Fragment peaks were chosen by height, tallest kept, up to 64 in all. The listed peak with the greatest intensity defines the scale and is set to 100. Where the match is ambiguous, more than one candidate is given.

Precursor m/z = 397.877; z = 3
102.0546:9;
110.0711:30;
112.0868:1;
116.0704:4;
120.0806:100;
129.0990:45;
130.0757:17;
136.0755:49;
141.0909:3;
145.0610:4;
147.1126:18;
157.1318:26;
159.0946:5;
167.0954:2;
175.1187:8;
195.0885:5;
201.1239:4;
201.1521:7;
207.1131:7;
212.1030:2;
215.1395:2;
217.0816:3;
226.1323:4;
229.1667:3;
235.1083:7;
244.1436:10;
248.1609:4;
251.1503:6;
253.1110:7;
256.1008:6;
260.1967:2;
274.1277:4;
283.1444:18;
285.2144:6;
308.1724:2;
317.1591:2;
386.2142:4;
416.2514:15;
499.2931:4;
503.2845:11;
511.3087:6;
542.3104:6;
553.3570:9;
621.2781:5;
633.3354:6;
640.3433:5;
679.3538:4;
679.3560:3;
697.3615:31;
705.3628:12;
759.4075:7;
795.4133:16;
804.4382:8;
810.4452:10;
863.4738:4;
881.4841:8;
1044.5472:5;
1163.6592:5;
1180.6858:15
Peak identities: {"y1": 147.1126, "y2": 248.1609, "y4": 416.2514, "y5": 503.2845, "y6": 640.3433, "y7": 697.3615, "y8": 810.4452, "y9": 881.4841, "y10": 1044.5472, "y2-17^2": 116.0704, "y7-18": 679.3538, "y9-18": 863.4738, "a2": 283.1444, "int. GH": 195.0885, "int. YA-28": 207.1131, "int. YA": 235.1083, "int. IGH": 308.1724, "immonium H": 110.0711, "immonium F": 120.0806, "immonium Y": 136.0755}
Possible peptides:
#1 FYAIGHSPATK | very high
Modifications: none
Formula: C56H82N14O15
Theoretical neutral mass: 1190.6084 Da
Matched intensity: 53%
Bond coverage: 9 of 10
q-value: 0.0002
Residues the ladder does not order: P8-A9

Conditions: Peptides were produced with trypsin as the protease.